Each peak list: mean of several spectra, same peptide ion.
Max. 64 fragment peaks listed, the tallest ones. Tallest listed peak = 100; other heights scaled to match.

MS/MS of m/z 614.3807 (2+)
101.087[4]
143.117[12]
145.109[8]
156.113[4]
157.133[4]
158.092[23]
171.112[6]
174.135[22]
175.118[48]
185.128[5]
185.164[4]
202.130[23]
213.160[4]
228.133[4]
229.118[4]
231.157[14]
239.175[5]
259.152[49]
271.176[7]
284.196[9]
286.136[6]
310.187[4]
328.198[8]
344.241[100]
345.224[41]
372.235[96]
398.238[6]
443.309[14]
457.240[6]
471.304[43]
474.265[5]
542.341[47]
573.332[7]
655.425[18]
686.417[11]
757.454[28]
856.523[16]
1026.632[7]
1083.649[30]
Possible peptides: {"[+144.1021]-GGLVALVEGLR": "99%"}
PTMs: an iTRAQ 4-plex tag on the N-terminus; Chemical formula: C52[13C]3H98N15[15N]O15; Intensity explained: 92%; Cleavages seen: 9 of 10; Source protein: Small ribosomal subunit protein bS1c (RPS1, Q93VC7); Order taken from the database: G9-L10
Explained peaks:
m/z 344.241: a3
m/z 372.235: b3
m/z 259.152: b2
m/z 175.118: y1
m/z 542.341: b5
m/z 471.304: b4
m/z 345.224: y3
m/z 757.454: y7
m/z 158.092: y1-NH3
m/z 202.130: b1
m/z 174.135: a1
m/z 655.425: b6
m/z 856.523: y8
m/z 231.157: a2
m/z 443.309: a4
m/z 143.117: int(GL-CO)
m/z 686.417: y6
m/z 284.196: int(LVA)
m/z 145.109: tag ion
m/z 328.198: y3-NH3
m/z 573.332: y5
m/z 271.176: y2-NH3
m/z 1026.632: y10
m/z 171.112: int(GL)
m/z 457.240: y4-NH3
m/z 286.136: int(VEG)
m/z 474.265: y4
m/z 185.128: int(AL)
m/z 157.133: int(AL-CO)
m/z 185.164: int(LV-CO)
m/z 229.118: int(VE)
m/z 213.160: int(LV)

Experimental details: The sample analysed here came from Arabidopsis thaliana. Fragmentation was carried out by HCD.